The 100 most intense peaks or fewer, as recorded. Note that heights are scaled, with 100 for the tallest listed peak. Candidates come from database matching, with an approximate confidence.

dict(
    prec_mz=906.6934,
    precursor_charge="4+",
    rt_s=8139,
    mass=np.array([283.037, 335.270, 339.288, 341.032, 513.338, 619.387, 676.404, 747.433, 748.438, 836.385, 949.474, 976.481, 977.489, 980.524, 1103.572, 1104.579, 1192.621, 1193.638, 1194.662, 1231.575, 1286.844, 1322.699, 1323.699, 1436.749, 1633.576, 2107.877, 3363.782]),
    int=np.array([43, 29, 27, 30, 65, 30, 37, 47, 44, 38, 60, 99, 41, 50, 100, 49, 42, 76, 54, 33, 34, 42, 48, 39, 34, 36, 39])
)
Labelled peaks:
513.338,y5
676.404,y6
1103.572,y10
1436.749,y13
836.385,b6
949.474,b7
1104.579,y10 iso1
Proposed peptide: QRFPC[Carbamidomethyl]FLLTEGEESNEHIYGLPSNEYPGLVK [60%]
Measured neutral mass: 3622.744 Da

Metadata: The sample is from Sparus aurata. Sample conditions: material: liver; trial: net handling; time: 45 days. Enzyme: trypsin. The instrument was Q Exactive.